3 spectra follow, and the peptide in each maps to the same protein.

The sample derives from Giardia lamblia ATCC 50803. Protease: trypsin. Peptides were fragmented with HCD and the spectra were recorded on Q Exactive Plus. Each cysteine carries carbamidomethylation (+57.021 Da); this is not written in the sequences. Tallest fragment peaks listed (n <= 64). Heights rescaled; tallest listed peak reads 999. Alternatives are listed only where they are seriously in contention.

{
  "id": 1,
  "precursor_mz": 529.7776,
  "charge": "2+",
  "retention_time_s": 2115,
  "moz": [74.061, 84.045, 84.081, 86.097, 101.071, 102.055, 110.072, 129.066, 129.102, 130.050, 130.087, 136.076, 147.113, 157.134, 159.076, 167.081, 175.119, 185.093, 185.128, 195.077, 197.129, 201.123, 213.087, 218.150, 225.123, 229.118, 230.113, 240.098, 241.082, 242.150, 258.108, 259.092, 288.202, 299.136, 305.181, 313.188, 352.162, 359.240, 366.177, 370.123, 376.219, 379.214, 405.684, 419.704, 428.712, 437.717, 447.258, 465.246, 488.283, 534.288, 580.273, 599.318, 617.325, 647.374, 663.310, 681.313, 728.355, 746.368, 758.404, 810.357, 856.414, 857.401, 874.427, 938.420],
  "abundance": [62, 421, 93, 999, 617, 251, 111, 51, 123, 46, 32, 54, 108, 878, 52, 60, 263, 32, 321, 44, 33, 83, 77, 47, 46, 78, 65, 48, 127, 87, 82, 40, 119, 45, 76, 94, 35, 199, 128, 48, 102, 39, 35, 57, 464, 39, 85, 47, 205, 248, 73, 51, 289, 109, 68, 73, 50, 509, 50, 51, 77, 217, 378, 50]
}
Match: ALQEEEALR [0.99]
Assigned peaks: 84.045 = immonium E-H2O; 86.097 = immonium L/I; 101.071 = immonium Q; 102.055 = immonium E; 157.134 = a2; 175.119 = y1; 185.128 = b2; 230.113 = internal QE-CO; 240.098 = internal QE-H2O; 241.082 = internal EE-H2O; 242.150 = internal LQ; 258.108 = internal QE; 259.092 = internal EE; 288.202 = y2; 313.188 = b3; 359.240 = y3; 428.712 = y7-H2O++; 437.717 = y7++; 488.283 = y4; 599.318 = y5-H2O; 617.325 = y5; 728.355 = y6-H2O; 746.368 = y6; 856.414 = y7-H2O; 857.401 = y7-NH3; 874.427 = y7

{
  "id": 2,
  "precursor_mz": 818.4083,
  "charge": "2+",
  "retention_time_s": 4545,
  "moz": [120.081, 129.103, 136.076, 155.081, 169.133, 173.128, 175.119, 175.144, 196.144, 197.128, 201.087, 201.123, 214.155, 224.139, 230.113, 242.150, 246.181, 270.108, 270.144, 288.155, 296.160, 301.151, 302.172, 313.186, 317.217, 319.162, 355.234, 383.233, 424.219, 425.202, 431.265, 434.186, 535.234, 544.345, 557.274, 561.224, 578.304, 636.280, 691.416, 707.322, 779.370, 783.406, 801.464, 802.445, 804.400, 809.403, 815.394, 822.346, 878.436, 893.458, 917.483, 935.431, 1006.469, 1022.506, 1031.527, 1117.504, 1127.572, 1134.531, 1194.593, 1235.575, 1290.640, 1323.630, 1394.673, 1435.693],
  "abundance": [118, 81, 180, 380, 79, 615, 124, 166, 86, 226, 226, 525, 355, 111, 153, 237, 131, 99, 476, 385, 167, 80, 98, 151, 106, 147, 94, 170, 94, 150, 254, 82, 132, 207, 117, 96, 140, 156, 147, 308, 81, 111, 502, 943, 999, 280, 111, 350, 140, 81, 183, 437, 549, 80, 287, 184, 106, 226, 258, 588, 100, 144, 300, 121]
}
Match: QLAEYNLPEFANAR [0.99]
Assigned peaks: 120.081 = immonium F; 136.076 = immonium Y; 175.119 = y1; 214.155 = a2; 224.139 = b2-H2O; 242.150 = b2; 296.160 = b3-NH3; 313.186 = b3; 424.219 = b4-H2O; 425.202 = b4-NH3; 578.304 = y5; 804.400 = y7; 809.403 = p-H2O++; 815.394 = b7-NH3; 917.483 = y8; 1031.527 = y9; 1194.593 = y10; 1323.630 = y11; 1394.673 = y12

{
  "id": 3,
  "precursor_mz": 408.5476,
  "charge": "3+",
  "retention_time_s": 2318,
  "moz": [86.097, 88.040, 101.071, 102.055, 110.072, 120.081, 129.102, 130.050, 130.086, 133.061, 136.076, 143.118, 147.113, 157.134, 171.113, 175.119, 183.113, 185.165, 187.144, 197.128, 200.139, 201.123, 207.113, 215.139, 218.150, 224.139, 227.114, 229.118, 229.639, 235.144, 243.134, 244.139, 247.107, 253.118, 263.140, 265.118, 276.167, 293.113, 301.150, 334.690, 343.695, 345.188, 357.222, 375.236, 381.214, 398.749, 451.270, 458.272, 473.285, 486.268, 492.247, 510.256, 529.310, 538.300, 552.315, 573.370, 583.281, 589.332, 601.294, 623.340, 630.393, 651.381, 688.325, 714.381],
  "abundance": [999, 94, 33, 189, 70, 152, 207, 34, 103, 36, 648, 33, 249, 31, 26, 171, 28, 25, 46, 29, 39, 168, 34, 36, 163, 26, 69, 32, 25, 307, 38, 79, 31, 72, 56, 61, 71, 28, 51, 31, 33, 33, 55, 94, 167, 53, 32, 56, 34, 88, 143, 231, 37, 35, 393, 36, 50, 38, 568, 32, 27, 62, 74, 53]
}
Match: SRLEDIEYAK [0.99]
Assigned peaks: 86.097 = immonium L/I; 88.040 = immonium D; 102.055 = immonium E; 129.102 = y1-H2O; 130.086 = y1-NH3; 136.076 = immonium Y; 147.113 = y1; 200.139 = y2-H2O; 201.123 = y2-NH3; 215.139 = internal LE-CO; 218.150 = y2; 227.114 = b2-NH3; 229.118 = internal DI; 243.134 = internal LE; 244.139 = b2; 265.118 = internal EY-CO; 293.113 = internal EY; 301.150 = b5++; 357.222 = b3; 381.214 = y3; 458.272 = a4; 486.268 = b4; 492.247 = y4-H2O; 510.256 = y4; 583.281 = b5-H2O; 601.294 = b5; 623.340 = y5; 714.381 = b6

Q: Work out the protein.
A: Uncharacterized protein (GL50803_0016648, A8BE31, Giardia intestinalis).

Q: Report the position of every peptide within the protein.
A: SRLEDIEYAK (577-586), ALQEEEALR (587-595), QLAEYNLPEFANAR (617-630).

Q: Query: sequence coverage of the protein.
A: The peptides cover 33 of the 772 residues, i.e. 4%.